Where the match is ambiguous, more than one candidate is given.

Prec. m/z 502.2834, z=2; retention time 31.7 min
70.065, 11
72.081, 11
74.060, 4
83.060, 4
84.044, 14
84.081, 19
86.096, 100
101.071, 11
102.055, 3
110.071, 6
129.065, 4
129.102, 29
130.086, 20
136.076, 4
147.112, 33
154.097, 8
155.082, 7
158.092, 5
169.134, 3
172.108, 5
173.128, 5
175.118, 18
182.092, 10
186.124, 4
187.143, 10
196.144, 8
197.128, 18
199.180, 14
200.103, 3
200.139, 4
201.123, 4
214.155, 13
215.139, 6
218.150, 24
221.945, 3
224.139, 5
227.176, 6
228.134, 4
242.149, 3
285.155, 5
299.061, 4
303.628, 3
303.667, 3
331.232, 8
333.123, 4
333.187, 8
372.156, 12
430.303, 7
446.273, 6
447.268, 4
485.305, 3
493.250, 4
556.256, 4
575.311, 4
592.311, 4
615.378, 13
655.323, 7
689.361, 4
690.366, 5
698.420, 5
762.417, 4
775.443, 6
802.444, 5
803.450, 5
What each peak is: {"y1+ +K": 147.112, "y2+ +A": 218.150, "y3+ +L": 331.232, "y4+ +V": 430.303, "y6+ +GQ": 615.378, "y7+ +M[+15.9949]": 762.417, "b2+ +QL": 242.149, "y1-H2O+": 129.102, "y1-NH3+": 130.086, "y2-H2O+": 200.139, "y2-NH3+": 201.123, "y7-CH4SO+": 698.420, "b2-H2O+": 224.139, "b3-NH3+": 372.156, "b5-H2O+": 556.256, "b6-H2O+": 655.323, "a1+": 101.071, "a2+": 214.155, "internal-QV": 228.134, "internal-GQV": 285.155, "internal-M[+15.9949]GQ": 333.123, "imm V": 72.081, "imm Q-NH3": 84.044, "imm K-NH3": 84.081, "imm L/I": 86.096}
Candidates:
1. QLM[+15.9949]GQVLAK (confidence 0.99)
Modifications: oxidation on M3
Share of listed intensity explained: 61%
Source protein: Myb-binding protein 1A (MYBBP1A, Q9BQG0)
Location: 1054-1062

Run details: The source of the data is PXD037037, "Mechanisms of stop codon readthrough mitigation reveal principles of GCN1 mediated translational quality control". Organisms in this study: Caenorhabditis elegans and Homo sapiens. The sample was digested using trypsin. Instrument: Q Exactive HF, HCD.